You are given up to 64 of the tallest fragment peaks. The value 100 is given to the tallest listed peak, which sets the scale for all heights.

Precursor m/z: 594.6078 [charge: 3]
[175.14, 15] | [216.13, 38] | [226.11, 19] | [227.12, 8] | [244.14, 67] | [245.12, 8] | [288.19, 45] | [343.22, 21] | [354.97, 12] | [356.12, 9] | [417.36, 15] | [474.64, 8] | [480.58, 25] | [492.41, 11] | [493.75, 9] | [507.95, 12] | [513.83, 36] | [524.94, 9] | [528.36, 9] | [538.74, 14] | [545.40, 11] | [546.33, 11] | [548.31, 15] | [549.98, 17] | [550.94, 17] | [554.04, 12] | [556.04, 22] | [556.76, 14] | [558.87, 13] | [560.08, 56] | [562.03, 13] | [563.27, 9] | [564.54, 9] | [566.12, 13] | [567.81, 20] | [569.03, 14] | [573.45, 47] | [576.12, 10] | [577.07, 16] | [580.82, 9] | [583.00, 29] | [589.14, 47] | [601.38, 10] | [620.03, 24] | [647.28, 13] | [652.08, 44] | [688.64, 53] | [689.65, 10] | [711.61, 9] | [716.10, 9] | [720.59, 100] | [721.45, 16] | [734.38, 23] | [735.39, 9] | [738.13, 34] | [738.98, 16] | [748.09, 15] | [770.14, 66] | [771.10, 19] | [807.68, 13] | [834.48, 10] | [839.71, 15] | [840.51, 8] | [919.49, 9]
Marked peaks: none
Sequence: not identified
Observed mass: 1780.802 Da

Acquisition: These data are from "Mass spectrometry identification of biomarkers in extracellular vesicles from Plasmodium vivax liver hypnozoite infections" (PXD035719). Sample conditions: material: plasma extracellular vesicles. The protease used was trypsin. Peptides were fragmented with HCD and the spectra were recorded on Orbitrap Fusion Lumos. Low-resolution MS/MS; allow 0.5 m/z on fragment masses.